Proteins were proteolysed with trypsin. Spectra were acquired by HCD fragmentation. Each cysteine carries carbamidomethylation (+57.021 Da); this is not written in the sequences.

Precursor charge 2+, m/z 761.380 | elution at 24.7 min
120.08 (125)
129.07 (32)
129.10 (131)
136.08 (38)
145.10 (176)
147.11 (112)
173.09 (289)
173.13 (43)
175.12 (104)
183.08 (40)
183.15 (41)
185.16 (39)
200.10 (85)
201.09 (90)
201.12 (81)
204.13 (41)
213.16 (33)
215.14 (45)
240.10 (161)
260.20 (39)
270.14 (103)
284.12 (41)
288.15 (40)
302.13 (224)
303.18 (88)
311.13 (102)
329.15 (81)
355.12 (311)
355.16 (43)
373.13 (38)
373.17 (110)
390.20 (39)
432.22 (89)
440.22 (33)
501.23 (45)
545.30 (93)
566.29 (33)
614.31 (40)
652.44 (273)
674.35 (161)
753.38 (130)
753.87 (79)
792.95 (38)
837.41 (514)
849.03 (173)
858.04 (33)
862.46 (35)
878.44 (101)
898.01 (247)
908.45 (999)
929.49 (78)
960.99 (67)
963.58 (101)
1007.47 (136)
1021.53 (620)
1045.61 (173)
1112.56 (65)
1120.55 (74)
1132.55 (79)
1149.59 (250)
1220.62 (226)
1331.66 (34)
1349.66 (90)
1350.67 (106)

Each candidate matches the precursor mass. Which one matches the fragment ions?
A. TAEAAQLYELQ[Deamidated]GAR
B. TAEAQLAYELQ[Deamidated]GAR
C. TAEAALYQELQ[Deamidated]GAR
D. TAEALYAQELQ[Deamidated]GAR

Option B: TAEAQLAYELQ[Deamidated]GAR. Matched b and y ions per candidate: 12 for A, 16 for B, 11 for C and 11 for D.

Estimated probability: 99%
What each peak is:
  175.12 y1 +R
  303.18 y3 +GA
  432.22 y4 +Q[Deamidated]
  545.30 y5 +L
  674.35 y6 +E
  837.41 y7 +Y
  908.45 y8 +A
  1021.53 y9 +L
  1149.59 y10 +Q
  1220.62 y11 +A
  1349.66 y12 +E
  173.09 b2 +TA
  302.13 b3 +E
  373.17 b4 +A
  501.23 b5 +Q
  614.31 b6 +L
  1132.55 y10-NH3
  566.29 y10-H2O^2
  1331.66 y12-H2O
  284.12 b3-H2O
  355.16 b4-H2O
  145.10 a2
  129.07 int GA
  183.08 int AE-H2O
  200.10 int AQ
  201.09 int AE
  311.13 int EAQ-H2O
  329.15 int EAQ
  136.08 imm Y
  1350.67 y12 iso1